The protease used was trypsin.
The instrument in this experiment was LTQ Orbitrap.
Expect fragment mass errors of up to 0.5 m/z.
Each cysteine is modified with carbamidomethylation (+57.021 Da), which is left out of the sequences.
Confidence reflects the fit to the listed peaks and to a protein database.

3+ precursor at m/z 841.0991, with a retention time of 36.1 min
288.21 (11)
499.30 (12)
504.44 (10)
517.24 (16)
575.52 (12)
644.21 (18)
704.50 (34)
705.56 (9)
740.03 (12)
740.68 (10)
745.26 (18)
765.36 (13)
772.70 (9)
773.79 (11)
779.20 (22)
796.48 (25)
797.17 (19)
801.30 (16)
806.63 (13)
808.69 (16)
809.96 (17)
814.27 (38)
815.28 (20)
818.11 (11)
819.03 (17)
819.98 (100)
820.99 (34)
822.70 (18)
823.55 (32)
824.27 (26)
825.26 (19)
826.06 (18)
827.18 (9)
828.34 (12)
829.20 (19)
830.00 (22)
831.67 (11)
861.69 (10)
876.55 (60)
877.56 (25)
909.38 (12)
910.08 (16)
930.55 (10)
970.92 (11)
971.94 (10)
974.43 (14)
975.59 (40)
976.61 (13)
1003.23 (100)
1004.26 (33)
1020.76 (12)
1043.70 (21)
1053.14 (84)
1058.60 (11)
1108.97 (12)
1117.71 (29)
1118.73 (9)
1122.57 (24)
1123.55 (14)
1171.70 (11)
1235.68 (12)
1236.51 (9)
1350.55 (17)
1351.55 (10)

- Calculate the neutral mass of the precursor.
  2520.275 Da, where the mass equals 3 times (m/z − 1.00728).

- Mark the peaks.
  288.21 -> y2, 504.44 -> y4, 575.52 -> y5, 704.50 -> y6, 876.55 -> y8, 975.59 -> y9, 1122.57 -> y10, 1235.68 -> y11, 740.03 -> y13²⁺, 796.48 -> y14²⁺, 1003.23 -> y18²⁺, 930.55 -> b9, 1043.70 -> b10, 1171.70 -> b11, 823.55 -> b15²⁺, 1117.71 -> b21²⁺, 974.43 -> b18²⁺ or y17²⁺, 705.56 -> y6 isotope, 877.56 -> y8 isotope, 976.61 -> y9 isotope, 1123.55 -> y10 isotope, 1236.51 -> y11 isotope

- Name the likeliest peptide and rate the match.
  1) STTKVGNIEIKDLM[Oxidation]VGDEASELR [99%]

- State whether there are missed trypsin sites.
  The count is 2, after K4 and K11.